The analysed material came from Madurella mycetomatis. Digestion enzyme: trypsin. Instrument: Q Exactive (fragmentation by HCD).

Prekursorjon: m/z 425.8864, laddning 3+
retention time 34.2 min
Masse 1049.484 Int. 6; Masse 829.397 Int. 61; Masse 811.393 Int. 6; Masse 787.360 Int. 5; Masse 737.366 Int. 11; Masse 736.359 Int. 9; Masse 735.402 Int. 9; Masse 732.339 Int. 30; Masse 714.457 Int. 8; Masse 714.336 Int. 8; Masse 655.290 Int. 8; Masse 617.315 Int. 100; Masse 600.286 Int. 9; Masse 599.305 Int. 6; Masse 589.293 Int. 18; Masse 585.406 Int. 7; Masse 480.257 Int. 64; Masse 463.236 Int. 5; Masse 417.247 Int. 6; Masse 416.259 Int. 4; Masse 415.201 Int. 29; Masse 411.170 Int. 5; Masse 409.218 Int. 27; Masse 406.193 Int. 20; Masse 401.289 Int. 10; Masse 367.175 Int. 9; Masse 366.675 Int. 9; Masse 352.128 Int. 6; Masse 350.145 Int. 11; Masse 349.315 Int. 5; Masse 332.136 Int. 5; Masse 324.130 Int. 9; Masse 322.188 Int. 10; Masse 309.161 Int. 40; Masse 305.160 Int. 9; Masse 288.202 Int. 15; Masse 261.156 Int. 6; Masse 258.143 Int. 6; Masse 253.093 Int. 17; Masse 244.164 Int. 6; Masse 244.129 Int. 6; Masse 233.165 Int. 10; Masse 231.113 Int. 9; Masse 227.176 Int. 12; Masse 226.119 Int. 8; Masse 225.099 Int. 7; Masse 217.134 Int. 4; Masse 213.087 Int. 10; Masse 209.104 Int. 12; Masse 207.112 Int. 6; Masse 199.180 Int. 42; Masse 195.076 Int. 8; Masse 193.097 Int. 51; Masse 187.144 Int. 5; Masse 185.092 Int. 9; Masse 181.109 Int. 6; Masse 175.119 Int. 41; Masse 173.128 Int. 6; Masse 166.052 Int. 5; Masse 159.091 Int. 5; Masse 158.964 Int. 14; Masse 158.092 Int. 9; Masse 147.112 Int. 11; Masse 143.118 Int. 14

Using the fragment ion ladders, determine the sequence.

The precursor sits at m/z 425.8864 with charge 3+, so the neutral mass is 1274.637 Da.

y ions in order from the C-terminus, measured from water plus a proton (19.018):
y1 175.119: +156.101 = R
y2 322.188: +147.069 = F
y3 409.218: +87.030 = S
y4 480.257: +71.039 = A
y5 617.315: +137.058 = H
y6 732.339: +115.024 = D
y7 829.397: +97.058 = P
y9 1049.484: +220.087 = a gap consistent with G + Y
From: last y ion; to: whole peptide (MH+); difference: 226.16 = tentatively L/I + L/I

The steps fix [226.16][220.087]PDHASFR, where a mass stands for residues that they leave open.

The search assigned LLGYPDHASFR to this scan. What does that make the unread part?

- LL: calculated 226.168, observed 226.16
- GY: calculated 220.085, observed 220.087
The whole peptide comes to 1274.641 Da, against 1274.637 measured.

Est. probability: 99%
Ion assignments: 175.119 [y1+] | 322.188 [y2+] | 409.218 [y3+] | 480.257 [y4+] | 617.315 [y5+] | 309.161 [y5++] | 732.339 [y6+] | 366.675 [y6++] | 829.397 [y7+] | 415.201 [y7++] | 1049.484 [y9+] | 227.176 [b2+] | 158.092 [y1-NH3+] | 305.160 [y2-NH3+] | 463.236 [y4-NH3+] | 599.305 [y5-H2O+] | 600.286 [y5-NH3+] | 714.336 [y6-H2O+] | 811.393 [y7-H2O+] | 406.193 [y7-H2O++] | 199.180 [a2+] | 181.109 [HA-CO internal] | 185.092 [PD-CO internal] | 209.104 [HA internal] | 213.087 [PD internal] | 225.099 [DH-CO internal] | 253.093 [DH internal] | 324.130 [DHA internal] | 350.145 [PDH internal]